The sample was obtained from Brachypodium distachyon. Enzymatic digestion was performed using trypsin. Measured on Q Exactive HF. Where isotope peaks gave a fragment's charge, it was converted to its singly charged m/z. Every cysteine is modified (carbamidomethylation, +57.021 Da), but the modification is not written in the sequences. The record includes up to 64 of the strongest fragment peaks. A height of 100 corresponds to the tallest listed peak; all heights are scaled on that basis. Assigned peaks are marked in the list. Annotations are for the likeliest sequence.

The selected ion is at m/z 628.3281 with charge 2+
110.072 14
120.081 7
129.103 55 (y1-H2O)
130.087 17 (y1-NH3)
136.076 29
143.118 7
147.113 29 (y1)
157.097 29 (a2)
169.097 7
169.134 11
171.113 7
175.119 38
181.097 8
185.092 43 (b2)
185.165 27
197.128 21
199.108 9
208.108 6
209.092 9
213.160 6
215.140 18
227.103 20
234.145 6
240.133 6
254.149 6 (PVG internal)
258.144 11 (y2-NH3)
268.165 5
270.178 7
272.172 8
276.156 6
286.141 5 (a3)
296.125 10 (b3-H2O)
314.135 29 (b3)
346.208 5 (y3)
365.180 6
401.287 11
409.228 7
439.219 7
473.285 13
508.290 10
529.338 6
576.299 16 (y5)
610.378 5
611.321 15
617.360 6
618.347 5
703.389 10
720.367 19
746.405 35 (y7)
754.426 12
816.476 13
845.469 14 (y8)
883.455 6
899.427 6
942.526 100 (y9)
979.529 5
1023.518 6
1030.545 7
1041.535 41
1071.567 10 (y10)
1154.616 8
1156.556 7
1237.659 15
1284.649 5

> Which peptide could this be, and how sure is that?
SPEPVGLTEAQK, firm

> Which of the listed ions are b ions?
b2 and b3.

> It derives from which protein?
Thioredoxin domain-containing protein (LOC112271718, I1I551), residues 276 to 287.

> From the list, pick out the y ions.
y1, y3, y5, y7, y8, y9 and y10.

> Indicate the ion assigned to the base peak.
Peak at m/z 942.526, assigned y9: the last 9 residues (PVGLTEAQK), charge 1+.